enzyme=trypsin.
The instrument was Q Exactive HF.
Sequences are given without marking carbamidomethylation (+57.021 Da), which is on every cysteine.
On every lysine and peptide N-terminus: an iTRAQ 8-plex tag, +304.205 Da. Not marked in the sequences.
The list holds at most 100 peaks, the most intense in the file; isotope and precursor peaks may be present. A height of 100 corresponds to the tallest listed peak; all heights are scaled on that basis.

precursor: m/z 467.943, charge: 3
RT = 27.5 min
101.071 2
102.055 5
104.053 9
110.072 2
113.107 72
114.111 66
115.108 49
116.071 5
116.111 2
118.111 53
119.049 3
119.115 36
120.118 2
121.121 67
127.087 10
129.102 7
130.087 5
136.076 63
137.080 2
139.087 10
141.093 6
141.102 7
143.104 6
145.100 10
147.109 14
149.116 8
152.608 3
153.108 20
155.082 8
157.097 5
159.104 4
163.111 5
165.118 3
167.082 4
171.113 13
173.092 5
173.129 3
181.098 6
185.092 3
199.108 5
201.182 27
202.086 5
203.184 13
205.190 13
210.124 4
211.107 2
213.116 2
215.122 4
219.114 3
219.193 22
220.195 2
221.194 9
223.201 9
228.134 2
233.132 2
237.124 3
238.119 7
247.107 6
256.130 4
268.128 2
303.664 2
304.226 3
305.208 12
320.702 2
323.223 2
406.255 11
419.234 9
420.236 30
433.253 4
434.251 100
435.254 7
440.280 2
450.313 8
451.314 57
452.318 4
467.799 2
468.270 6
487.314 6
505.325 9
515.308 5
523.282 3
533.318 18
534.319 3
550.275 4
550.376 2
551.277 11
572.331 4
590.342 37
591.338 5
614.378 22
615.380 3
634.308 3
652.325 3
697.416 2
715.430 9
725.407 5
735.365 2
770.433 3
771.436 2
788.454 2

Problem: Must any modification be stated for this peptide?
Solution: None to report.

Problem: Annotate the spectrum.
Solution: y1 +K at 451.31, y2 +Y at 614.38, y3 +T at 715.43, b1 +E at 434.25, b2 +V at 533.32, b3 +G at 590.34, b5 +PT at 788.45, y3-H2O at 697.42, b2-H2O at 515.31, b3-H2O at 572.33, b5-H2O at 770.43, a1 at 406.26, a2 at 505.33, int GP-CO at 127.09, int VG-CO at 129.10, int GP at 155.08, int VG at 157.10, int PT-CO at 171.11, int PT-H2O at 181.10, int PT at 199.11, imm. E at 102.06, imm. Y at 136.08, intact tag at 305.21, reporter at 113.11, reporter at 114.11, reporter at 115.11, reporter at 116.11, reporter at 118.11, reporter at 119.12, reporter at 120.12, reporter at 121.12, imm. Y+i at 137.08, b1+i at 435.25, y1+i at 452.32, b2+i at 534.32, y2+i at 615.38, b5-H2O+i at 771.44

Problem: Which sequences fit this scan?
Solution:
1) EVGPTYK	very high, 98%

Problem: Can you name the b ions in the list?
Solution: b1, b2, b3 and b5.